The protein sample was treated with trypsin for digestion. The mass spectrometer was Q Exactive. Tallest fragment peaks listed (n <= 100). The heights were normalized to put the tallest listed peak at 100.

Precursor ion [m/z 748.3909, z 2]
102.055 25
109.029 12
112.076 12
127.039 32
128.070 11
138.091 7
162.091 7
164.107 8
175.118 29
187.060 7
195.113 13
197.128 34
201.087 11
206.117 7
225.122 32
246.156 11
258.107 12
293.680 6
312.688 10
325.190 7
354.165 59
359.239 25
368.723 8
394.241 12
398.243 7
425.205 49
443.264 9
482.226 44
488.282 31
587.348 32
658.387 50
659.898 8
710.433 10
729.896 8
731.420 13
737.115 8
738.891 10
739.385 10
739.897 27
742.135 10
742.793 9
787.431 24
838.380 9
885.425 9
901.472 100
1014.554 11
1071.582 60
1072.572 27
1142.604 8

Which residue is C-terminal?
R (arginine).

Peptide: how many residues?
It contains 14 residues.

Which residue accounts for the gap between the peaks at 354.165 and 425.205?
With a residue mass of 71.037, alanine (A) matches the gap of 71.040.

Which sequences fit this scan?
[Gln->pyro-Glu]-QIEAGLNEAVELAR
P(correct): 99%

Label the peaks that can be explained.
mz,ion
175.118,y1
246.156,y2
359.239,y3
488.282,y4
587.348,y5
658.387,y6
787.431,y7
901.472,y8
1014.554,y9
1071.582,y10
1142.604,y11
225.122,b2
354.165,b3
425.205,b4
482.226,b5
197.128,a2
739.385,precursor-H2O 2+
201.087,internal-EA
258.107,internal-EAG
102.055,imm(E)

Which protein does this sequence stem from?
Major allergen Asp f 2 (AFUA_4G09580, P79017, Aspergillus fumigatus), residues 63 to 76.

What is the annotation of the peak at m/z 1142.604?
Peak m/z 1142.604 -> y11: the last 11 residues (AGLNEAVELAR), charge 1+.